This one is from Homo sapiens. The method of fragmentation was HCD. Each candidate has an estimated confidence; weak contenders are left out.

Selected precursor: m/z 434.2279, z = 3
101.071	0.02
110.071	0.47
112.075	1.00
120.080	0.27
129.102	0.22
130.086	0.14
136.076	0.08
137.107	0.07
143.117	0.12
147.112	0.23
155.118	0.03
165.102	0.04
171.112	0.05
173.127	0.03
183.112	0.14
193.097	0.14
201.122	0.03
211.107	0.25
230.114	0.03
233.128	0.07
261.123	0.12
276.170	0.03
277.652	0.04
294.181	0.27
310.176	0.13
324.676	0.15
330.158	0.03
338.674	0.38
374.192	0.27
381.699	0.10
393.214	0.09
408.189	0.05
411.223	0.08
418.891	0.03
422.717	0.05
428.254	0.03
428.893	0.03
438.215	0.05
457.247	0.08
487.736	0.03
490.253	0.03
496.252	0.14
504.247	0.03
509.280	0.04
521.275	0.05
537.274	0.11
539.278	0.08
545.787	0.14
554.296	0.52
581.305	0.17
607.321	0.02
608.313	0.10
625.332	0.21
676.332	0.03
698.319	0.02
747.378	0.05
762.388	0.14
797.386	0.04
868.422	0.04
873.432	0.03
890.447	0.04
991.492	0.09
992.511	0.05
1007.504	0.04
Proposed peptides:
1) [Acetyl]-PAVTQHAPYFK: 99%
PTMs: acetylation on the N-terminus
Monoisotopic mass: 1299.6612 Da
Protein: Thioredoxin-dependent peroxide reductase, mitochondrial (PRDX3, P30048)
Measured neutral mass: 1299.662 Da
Ion assignments: 147.112: y1, 294.181: y2, 457.247: y3, 554.296: y4, 277.652: y4^2, 625.332: y5, 762.388: y6, 381.699: y6^2, 890.447: y7, 991.492: y8, 496.252: y8^2, 545.787: y9^2, 581.305: y10^2, 211.107: b2, 310.176: b3, 411.223: b4, 539.278: b5, 338.674: b6^2, 747.378: b7, 374.192: b7^2, 422.717: b8^2, 504.247: b9^2, 129.102: y1-H2O, 130.086: y1-NH3, 276.170: y2-H2O, 537.274: y4-NH3, 608.313: y5-NH3, 487.736: y8-NH3^2, 193.097: b2-H2O, 393.214: b4-H2O, 521.275: b5-H2O, 330.158: b6-NH3^2, 112.075: a1, 183.112: a2, 143.117: int(AV-CO), 171.112: int(AV), 173.127: int(VT-CO), 201.122: int(VT), 230.114: int(TQ), 233.128: int(PY-CO), 261.123: int(PY), 408.189: int(PYF), 101.071: Q immonium, 110.071: H immonium, 120.080: F immonium, 136.076: Y immonium